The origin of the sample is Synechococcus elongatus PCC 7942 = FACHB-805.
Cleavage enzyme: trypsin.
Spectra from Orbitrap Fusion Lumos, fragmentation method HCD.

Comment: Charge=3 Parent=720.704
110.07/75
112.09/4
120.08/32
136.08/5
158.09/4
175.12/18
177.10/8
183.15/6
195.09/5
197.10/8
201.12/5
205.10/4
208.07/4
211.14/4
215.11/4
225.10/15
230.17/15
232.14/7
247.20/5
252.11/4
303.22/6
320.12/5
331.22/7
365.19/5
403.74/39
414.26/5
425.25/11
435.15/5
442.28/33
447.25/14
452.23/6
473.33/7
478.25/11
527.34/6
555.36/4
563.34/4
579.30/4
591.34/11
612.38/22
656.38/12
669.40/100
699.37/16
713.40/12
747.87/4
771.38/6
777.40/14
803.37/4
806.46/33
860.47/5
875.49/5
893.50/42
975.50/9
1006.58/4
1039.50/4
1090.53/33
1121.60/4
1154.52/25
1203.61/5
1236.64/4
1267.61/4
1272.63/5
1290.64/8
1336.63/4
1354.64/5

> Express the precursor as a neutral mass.
M = (m/z − 1.00728) × 3 = 2159.090 Da.

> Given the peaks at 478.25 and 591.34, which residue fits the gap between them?
That is a gap of 113.09, so it matches leucine or isoleucine (L/I) (residue mass 113.08).

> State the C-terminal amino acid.
Residue: arginine (R).

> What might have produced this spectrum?
[TMT6plex]-TM[Oxidation]IEGFDDISHGGLPIGR - 0.99

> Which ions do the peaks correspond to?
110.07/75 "immonium H"
112.09/4 "immonium R-17"
120.08/32 "immonium F"
136.08/5 "unknown"
158.09/4 "y1-17"
175.12/18 "y1"
177.10/8 "internal GF-28"
183.15/6 "internal LP-28"
195.09/5 "internal HG"
197.10/8 "internal SH-28"
201.12/5 "internal IS"
205.10/4 "internal GF"
208.07/4 "unknown"
211.14/4 "internal LP"
215.11/4 "y2-17"
225.10/15 "internal SH"
230.17/15 "cleaved tag"
232.14/7 "y2"
247.20/5 "unknown"
252.11/4 "internal HGG"
303.22/6 "a1"
320.12/5 "internal GFD"
331.22/7 "b1"
365.19/5 "internal HGGL"
403.74/39 "y8(2+)"
414.26/5 "b2-64"
425.25/11 "y4-17"
435.15/5 "internal GFDD"
442.28/33 "y4"
447.25/14 "y9(2+)"
452.23/6 "unknown"
473.33/7 "unknown"
478.25/11 "b2"
527.34/6 "b3-64"
555.36/4 "y5"
563.34/4 "a3"
579.30/4 "unknown"
591.34/11 "b3"
612.38/22 "y6"
656.38/12 "b4-64"
669.40/100 "y7"
699.37/16 "p-64(3+)"
713.40/12 "b5-64"
747.87/4 "unknown"
771.38/6 "unknown"
777.40/14 "b5"
803.37/4 "b13(2+)"
806.46/33 "y8"
860.47/5 "b6-64"
875.49/5 "y9-18"
893.50/42 "y9"
975.50/9 "b7-64"
1006.58/4 "y10"
1039.50/4 "b7"
1090.53/33 "b8-64"
1121.60/4 "y11"
1154.52/25 "b8"
1203.61/5 "b9-64"
1236.64/4 "y12"
1267.61/4 "b9"
1272.63/5 "unknown"
1290.64/8 "b10-64"
1336.63/4 "b10-18"
1354.64/5 "b10"

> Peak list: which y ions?
y1, y2, y4, y5, y6, y7, y8, y9, y10, y11 and y12.

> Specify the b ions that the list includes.
b1, b2, b3, b5, b7, b8, b9, b10 and b13.

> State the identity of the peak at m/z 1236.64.
m/z 1236.64 is y12: the last 12 residues (DDISHGGLPIGR), charge 1+.